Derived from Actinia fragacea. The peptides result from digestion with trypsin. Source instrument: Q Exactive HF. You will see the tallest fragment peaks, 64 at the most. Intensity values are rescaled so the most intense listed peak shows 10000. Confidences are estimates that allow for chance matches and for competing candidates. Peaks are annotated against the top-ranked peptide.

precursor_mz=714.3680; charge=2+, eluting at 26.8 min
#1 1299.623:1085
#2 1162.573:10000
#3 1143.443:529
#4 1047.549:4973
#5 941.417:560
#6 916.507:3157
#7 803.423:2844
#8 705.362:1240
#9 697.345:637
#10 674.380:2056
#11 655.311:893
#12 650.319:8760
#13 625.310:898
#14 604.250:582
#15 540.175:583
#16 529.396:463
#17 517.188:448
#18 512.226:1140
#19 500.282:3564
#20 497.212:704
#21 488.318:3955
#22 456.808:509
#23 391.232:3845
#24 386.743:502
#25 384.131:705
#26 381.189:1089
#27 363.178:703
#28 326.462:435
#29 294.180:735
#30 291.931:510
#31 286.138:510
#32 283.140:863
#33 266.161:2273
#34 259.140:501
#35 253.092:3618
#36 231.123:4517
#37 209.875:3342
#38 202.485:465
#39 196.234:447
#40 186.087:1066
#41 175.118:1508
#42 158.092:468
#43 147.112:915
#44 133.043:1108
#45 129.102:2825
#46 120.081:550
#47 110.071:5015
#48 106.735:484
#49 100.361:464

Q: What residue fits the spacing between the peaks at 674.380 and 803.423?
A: Gap 129.043: glutamate (E), residue mass 129.043.

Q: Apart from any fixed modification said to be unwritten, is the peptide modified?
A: No, none.

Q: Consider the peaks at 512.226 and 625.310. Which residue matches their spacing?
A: It works out to 113.084, which fits leucine or isoleucine (L/I) (residue mass 113.084).

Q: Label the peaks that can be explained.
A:
110.071 → immonium H
158.092 → y1-NH3
175.118 → y1
253.092 → int HD
259.140 → y2-NH3
266.161 → b2
286.138 → int ADV
363.178 → b3-H2O
381.189 → b3
384.131 → int HDM
488.318 → y4
497.212 → int HDML
512.226 → b4
625.310 → b5
650.319 → y11²⁺
674.380 → y6
705.362 → precursor-H2O²⁺
803.423 → y7
916.507 → y8
1047.549 → y9
1162.573 → y10
1299.623 → y11

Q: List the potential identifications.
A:
1. KHDMLEADVITR, 99%

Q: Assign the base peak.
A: The m/z 1162.573 peak is y10, meaning the last 10 residues (DMLEADVITR), charge 1+.

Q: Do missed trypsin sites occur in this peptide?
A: The enzyme failed to cut after K1, giving a count of 1.